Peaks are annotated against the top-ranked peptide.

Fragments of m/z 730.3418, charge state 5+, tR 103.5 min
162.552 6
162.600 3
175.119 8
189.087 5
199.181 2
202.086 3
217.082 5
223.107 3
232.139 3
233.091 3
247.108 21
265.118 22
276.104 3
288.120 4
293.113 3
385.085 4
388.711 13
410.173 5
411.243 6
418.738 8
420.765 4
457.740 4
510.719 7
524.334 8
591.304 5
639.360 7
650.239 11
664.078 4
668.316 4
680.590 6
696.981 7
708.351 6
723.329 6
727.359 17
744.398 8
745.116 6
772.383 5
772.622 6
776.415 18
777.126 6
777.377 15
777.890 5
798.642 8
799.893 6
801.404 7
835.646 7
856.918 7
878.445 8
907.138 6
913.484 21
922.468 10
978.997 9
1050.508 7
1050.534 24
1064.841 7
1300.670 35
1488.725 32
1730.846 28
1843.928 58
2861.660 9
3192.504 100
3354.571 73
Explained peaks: 175.119 is y1 +R | 411.243 is y3 +VH | 524.334 is y4 +I | 639.360 is y5 +D | 776.415 is y6 +H | 388.711 is y6^2 | 913.484 is y7 +H | 1050.534 is y8 +H | 1300.670 is y10 +HI | 708.351 is y11^2 +D | 801.404 is y13^2 +SV | 1730.846 is y14 +E | 1843.928 is y15 +L | 922.468 is y15^2 | 1488.725 is y25^2 | 3192.504 is y27 +SE | 1064.841 is y27^3 | 293.113 is b2 +EY | 856.918 is y14-18^2 | 265.118 is a2 | 189.087 is internal SE-28 | 217.082 is internal SE | 288.120 is internal SEA
Candidates: {"EYYSEADASHC[Carbamidomethyl]IHQILESVDHIHHHDIVHR": 0.99}
Mods: carbamidomethylation on C11 | Mass error: -0.9 ppm | Backbone bonds with an ion: 15 of 29 | From protein: calcium/calmodulin-dependent protein kinase (LOC113054639, A0A6P6KUX5) | Observed mass: 3646.673 Da

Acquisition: This one is from Carassius carassius. Sample details: material: brain; extract: phosphopeptides (TiO2 enrichment). The sample was digested using trypsin. Tandem mass spectra were obtained on Q Exactive.